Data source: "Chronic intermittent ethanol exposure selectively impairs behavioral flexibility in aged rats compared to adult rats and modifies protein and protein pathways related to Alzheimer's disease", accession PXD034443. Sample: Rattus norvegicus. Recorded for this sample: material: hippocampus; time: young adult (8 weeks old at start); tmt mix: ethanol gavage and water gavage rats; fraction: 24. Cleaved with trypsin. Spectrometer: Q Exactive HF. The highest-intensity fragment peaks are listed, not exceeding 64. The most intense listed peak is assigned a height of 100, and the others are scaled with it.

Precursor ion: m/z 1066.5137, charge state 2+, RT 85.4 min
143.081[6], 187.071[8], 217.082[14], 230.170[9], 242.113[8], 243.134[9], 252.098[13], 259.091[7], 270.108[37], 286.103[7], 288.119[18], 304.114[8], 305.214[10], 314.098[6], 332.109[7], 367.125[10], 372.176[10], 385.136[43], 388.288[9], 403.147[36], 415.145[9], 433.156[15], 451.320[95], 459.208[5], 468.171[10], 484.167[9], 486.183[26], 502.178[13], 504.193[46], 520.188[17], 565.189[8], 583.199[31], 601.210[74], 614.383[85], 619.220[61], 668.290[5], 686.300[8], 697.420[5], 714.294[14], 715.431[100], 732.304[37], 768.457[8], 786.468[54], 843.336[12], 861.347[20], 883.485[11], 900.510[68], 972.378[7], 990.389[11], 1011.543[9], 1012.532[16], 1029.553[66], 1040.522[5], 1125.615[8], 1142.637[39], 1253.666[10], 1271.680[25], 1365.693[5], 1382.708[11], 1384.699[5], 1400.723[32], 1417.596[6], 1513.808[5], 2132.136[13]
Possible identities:
1. [Acetyl]-GSTDTDIEELENATYK[TMTpro] [0.99]
Formula: C84[13C]7H143N19[15N]2O37 | Monoisotopic mass: 2131.0129 Da | Precursor error: -0.0 ppm | Backbone bonds with an ion: 14 of 15 | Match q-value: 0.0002
Annotated peaks:
451.32 y1 +K[TMTpro]
614.38 y2 +Y
715.43 y3 +T
786.47 y4 +A
900.51 y5 +N
1029.55 y6 +E
1142.64 y7 +L
1271.68 y8 +E
1400.72 y9 +E
1513.81 y10 +I
187.07 b2 +[Acetyl]-GS
288.12 b3 +T
403.15 b4 +D
504.19 b5 +T
619.22 b6 +D
732.30 b7 +I
861.35 b8 +E
990.39 b9 +E
1417.60 b13
697.42 y3-H2O
768.46 y4-H2O
883.49 y5-NH3
1011.54 y6-H2O
1012.53 y6-NH3
1125.62 y7-NH3
1253.67 y8-H2O
1382.71 y9-H2O
270.11 b3-H2O
385.14 b4-H2O
486.18 b5-H2O
601.21 b6-H2O
714.29 b7-H2O
843.34 b8-H2O
972.38 b9-H2O
217.08 TD internal
243.13 IE internal
259.09 EE internal
286.10 STD-H2O internal
304.11 STD internal
314.10 DTD-H2O internal
332.11 DTD internal
372.18 IEE internal
433.16 TDTD internal
459.21 TDIE internal
305.21 cleaved tag